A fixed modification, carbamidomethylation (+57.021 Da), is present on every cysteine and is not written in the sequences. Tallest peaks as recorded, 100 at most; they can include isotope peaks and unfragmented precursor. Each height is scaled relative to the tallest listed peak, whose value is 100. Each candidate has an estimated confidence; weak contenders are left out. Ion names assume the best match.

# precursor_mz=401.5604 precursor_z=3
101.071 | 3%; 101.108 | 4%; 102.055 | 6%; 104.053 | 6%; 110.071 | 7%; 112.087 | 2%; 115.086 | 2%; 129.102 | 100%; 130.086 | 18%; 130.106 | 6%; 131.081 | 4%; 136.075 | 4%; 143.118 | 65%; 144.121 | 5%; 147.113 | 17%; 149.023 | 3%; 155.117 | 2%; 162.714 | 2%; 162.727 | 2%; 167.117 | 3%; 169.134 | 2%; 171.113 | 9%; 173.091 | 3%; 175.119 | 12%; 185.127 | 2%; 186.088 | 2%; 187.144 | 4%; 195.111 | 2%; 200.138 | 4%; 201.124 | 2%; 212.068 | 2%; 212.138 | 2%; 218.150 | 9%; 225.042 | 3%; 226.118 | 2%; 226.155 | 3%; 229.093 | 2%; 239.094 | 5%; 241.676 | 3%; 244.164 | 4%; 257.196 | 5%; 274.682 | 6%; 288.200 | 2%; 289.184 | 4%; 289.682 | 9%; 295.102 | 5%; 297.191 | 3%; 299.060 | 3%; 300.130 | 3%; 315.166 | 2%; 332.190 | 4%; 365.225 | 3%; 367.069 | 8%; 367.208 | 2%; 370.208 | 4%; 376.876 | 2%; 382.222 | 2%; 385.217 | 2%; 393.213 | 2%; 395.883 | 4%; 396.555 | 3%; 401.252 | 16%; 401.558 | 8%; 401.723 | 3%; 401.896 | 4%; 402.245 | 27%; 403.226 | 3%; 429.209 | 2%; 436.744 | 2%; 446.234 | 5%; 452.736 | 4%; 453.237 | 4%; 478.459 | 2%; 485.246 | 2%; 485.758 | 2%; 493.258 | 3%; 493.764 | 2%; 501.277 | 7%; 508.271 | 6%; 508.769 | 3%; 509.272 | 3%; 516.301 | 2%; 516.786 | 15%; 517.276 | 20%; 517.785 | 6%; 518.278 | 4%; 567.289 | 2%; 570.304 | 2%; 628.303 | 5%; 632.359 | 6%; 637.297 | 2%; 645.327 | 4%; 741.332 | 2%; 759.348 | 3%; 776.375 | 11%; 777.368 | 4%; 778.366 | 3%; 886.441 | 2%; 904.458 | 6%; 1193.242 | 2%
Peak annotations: 101.07 (Imm-Q), 101.11 (Imm-K), 104.05 (Imm-M), 129.10 (y1-H2O), 130.09 (y1-NH3), 130.11 (y1-H2O M+1), 143.12 (a2), 144.12 (a2 M+1), 147.11 (y1), 171.11 (b2), 186.09 (int AN), 200.14 (y2-H2O), 201.12 (y2-NH3), 218.15 (y2), 229.09 (int NN), 257.20 (int KK), 300.13 (int ANN), 315.17 (y3-NH3), 332.19 (y3), 395.88 (prec-NH3(3+)), 401.56 (prec(3+)), 401.90 (prec(3+) M+1), 429.21 (y4-NH3), 446.23 (y4), 452.74 (y8(2+)), 453.24 (y8(2+) M+1), 493.26 (b9(2+)), 493.76 (b9(2+) M+1), 508.27 (y9-NH3(2+)), 508.77 (y9-NH3(2+) M+1), 509.27 (y9-NH3(2+) M+2), 516.79 (y9(2+)), 517.28 (y5), 518.28 (y5 M+1), 628.30 (y6-NH3), 645.33 (y6), 759.35 (y7-NH3), 776.38 (y7), 904.46 (y8)
Hits:
1. GLKKMQANNAK (confidence 99%)
Mods: none; Chemical formula: C50H91N17O15S; Mass error: -0.6 ppm; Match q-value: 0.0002; From protein: Large ribosomal subunit protein eL29 (RPL29, P47914); Protein positions: 53-63; Organism: Homo sapiens; Neutral mass: 1201.659 Da

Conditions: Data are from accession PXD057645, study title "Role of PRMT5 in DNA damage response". Sampled organism(s): Homo sapiens. Cleaved with trypsin. Mass spectrometer: Orbitrap Exploris 240. Fragmentation method: HCD.